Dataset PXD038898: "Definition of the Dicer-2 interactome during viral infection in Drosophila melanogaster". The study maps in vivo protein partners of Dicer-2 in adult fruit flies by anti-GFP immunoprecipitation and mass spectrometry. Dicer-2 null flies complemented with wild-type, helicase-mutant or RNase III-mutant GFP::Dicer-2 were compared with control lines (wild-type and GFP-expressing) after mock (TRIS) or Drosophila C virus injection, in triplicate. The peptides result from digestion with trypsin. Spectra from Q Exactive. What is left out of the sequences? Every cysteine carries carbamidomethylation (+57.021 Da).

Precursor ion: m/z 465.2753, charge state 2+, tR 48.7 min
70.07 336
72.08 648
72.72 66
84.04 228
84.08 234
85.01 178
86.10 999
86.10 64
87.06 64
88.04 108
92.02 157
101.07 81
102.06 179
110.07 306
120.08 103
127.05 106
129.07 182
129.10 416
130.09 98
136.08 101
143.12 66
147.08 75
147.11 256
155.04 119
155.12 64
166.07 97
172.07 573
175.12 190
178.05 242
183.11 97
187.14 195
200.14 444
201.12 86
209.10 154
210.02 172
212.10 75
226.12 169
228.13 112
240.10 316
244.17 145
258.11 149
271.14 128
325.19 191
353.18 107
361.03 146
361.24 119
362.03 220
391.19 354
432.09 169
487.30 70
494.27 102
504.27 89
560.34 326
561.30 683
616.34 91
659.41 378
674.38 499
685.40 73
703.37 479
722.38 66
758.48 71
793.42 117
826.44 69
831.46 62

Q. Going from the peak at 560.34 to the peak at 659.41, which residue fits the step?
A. The gap comes to 99.07. The residue that fits is valine (V), residue mass 99.07.

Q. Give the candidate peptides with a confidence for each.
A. GNVVAQTLK (near certain)

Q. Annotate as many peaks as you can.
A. 72.08 = Imm-V, 84.04 = Imm-Q-NH3, 84.08 = Imm-K-NH3, 86.10 = Imm-L/I, 87.06 = Imm-N, 101.07 = Imm-Q, 129.10 = y1-H2O, 130.09 = y1-NH3, 147.11 = y1, 155.04 = b2-NH3, 172.07 = b2, 271.14 = b3, 353.18 = b4-NH3, 361.24 = y3, 560.34 = y5, 659.41 = y6, 758.48 = y7